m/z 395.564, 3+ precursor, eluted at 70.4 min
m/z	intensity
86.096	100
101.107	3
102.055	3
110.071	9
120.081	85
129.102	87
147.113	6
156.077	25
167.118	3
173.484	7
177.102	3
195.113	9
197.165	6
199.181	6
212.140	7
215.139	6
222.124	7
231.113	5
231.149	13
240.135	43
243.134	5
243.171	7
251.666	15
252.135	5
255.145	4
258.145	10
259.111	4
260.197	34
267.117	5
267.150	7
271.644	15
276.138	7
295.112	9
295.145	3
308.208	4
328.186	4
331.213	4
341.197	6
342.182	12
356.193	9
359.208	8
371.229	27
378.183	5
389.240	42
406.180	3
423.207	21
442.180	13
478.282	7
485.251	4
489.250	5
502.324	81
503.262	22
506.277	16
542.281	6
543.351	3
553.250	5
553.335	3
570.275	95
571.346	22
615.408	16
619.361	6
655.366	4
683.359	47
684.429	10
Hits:
1. KM[+15.9949]FFLIEKI (confident)
Theoretical neutral mass: 1183.6675 Da
Share of listed intensity explained: 71%
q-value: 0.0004
Source protein: Interferon-induced GTP-binding protein Mx2 (MX2, P20592)
Species: Homo sapiens
Order not shown by the fragments: K1-M2, K8-I9
Peaks accounted for:
imm(L/I): 86.096
a1: 101.107
imm(E): 102.055
imm(F): 120.081
b2-CH4SO: 212.140
int(IE-CO): 215.139
int(EK-H2O): 240.135
int(IE): 243.134
y2-NH3: 243.171
y4++: 251.666
int(EK): 258.145
b2-NH3: 259.111
y2: 260.197
int(M[+15.9949]F-CO): 267.117
int(FF-CO): 267.150
b2: 276.138
int(M[+15.9949]F): 295.112
int(FF): 295.145
y5++: 308.208
b5++: 342.182
b3-CH4SO: 359.208
y3-H2O: 371.229
y3: 389.240
b3-NH3: 406.180
b3: 423.207
int(M[+15.9949]FF): 442.180
y4: 502.324
b4-CH4SO: 506.277
a4: 542.281
b4-NH3: 553.250
b4: 570.275
y5: 615.408
b5-CH4SO: 619.361
a5: 655.366
b5: 683.359

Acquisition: Sampled organism(s): Homo sapiens. Sample conditions: run type: fraction series; strain: SK-N-MC expressing HLA-A*02:01; material: cells; health: Ewing sarcoma; treatment: interferon gamma; dose: 100 IU/mL; time: 24 h; extract: HLA class I peptides (bb7.2 immunoprecipitation); fraction: 8. The workflow contained no protease digestion step. The spectra come from Orbitrap Fusion, and fragmentation was by HCD.